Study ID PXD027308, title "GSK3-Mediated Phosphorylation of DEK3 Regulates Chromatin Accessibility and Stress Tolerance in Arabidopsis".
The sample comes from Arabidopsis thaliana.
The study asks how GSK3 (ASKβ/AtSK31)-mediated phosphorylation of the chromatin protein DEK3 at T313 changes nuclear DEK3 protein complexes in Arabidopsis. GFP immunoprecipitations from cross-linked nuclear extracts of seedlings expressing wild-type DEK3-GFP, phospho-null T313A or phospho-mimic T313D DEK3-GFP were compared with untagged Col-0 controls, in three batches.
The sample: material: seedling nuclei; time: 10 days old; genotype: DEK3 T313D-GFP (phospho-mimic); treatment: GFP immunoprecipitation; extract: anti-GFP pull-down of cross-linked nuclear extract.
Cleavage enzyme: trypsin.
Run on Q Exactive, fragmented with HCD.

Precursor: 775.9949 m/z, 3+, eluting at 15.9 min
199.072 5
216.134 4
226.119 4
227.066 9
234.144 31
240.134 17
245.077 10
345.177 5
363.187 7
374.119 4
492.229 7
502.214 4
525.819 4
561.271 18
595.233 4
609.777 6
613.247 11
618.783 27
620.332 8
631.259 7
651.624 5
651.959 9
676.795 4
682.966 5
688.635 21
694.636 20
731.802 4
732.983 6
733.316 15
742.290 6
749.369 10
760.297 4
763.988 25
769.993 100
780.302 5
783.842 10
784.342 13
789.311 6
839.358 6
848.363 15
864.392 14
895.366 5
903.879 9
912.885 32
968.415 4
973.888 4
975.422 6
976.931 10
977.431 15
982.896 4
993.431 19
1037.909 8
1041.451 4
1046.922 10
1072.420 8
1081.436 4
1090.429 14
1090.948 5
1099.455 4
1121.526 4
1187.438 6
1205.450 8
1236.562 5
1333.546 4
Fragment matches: 234.144 -> y2 +SK; 363.187 -> y3 +E; 492.229 -> y4 +E; 620.332 -> y5 +K; 749.369 -> y6 +E; 864.392 -> y7 +D; 993.431 -> y8 +E; 1121.526 -> y9 +K; 561.271 -> y9²⁺; 1236.562 -> y10 +D; 618.783 -> y10²⁺; 733.316 -> y12²⁺ +ND; 783.842 -> y13²⁺ +T; 848.363 -> y14²⁺ +E; 912.885 -> y15²⁺ +E; 976.931 -> y16²⁺ +K; 651.624 -> y16³⁺; 1041.451 -> y17²⁺ +E; 694.636 -> y17³⁺; 732.983 -> y18³⁺ +D; 245.077 -> b2 +ED; 374.119 -> b3 +E; 502.214 -> b4 +K; 631.259 -> b5 +E; 760.297 -> b6 +E; 1090.429 -> b9 +TND; 1205.450 -> b10 +D; 1333.546 -> b11 +K; 731.802 -> b12²⁺ +E; 789.311 -> b13²⁺ +D; 1046.922 -> b17²⁺; 216.134 -> y2-H2O; 345.177 -> y3-H2O; 975.422 -> y8-H2O; 609.777 -> y10-H2O²⁺; 839.358 -> y14-H2O²⁺; 903.879 -> y15-H2O²⁺; 968.415 -> y16-NH3²⁺; 227.066 -> b2-H2O; 613.247 -> b5-H2O; 742.290 -> b6-H2O; 1072.420 -> b9-H2O; 1187.438 -> b10-H2O; 780.302 -> b13-H2O²⁺; 973.888 -> b16-NH3²⁺; 1037.909 -> b17-H2O²⁺; 1081.436 -> b18-H2O²⁺; 769.993 -> prec-H2O³⁺; 651.959 -> y16³⁺ M+1; 784.342 -> y13²⁺ M+1; 977.431 -> y16²⁺ M+1
Likeliest peptide: EDEKEETNDDKEDEKEESK
Estimated probability: 99%
Lower-ranked matches: nothing close
PTMs: none | Bonds covered: 16 of 18